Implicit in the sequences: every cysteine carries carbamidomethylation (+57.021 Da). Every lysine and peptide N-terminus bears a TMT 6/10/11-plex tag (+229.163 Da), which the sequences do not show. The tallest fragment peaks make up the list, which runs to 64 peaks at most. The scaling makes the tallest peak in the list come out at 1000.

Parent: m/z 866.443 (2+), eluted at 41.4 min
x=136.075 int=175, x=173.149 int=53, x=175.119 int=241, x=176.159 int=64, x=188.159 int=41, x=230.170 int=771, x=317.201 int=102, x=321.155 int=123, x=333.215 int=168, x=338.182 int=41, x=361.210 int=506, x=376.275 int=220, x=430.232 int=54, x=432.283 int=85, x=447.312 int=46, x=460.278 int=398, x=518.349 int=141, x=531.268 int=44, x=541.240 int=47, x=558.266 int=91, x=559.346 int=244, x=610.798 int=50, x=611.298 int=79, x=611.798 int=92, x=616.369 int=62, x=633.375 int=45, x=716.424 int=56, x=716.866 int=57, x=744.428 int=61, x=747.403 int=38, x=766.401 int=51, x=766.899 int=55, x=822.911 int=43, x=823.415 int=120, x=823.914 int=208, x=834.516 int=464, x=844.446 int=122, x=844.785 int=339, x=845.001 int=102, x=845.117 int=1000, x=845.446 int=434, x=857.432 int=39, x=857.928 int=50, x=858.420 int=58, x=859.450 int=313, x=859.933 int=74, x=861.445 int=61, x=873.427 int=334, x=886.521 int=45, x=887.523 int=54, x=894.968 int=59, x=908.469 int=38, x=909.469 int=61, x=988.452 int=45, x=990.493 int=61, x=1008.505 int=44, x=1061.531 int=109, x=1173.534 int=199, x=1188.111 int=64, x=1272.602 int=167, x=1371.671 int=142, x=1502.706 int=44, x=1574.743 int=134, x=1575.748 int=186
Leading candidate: MVVGQDMAIGYYR
Estimated confidence: high
Mods: only the fixed ones
Molecular formula: C74[13C]4H123N18[15N]O21S2
Theoretical neutral mass: 1730.8687 Da
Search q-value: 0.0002
Organism: Oceanidesulfovibrio marinus
Observed mass: 1730.871 Da
Matched peaks: 136.075 is imm. Y; 175.119 is y1; 230.170 is intact tag; 321.155 is y2-17; 333.215 is a1; 338.182 is y2; 361.210 is b1; 432.283 is a2; 460.278 is b2; 541.240 is y4-17; 558.266 is y4; 559.346 is b3; 616.369 is b4; 744.428 is b5; 857.432 is precursor-18^2+; 857.928 is precursor-17^2+; 859.450 is b6; 873.427 is y7; 988.452 is y8; 990.493 is b7; 1061.531 is b8; 1173.534 is y10; 1272.602 is y11; 1371.671 is y12

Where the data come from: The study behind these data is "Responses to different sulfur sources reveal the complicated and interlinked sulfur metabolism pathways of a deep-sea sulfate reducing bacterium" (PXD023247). This sample is of Oceanidesulfovibrio marinus origin. Sample conditions: run type: fraction series; strain: CS1; material: cells. The proteins had been digested by trypsin. Acquired on Q Exactive Plus with HCD.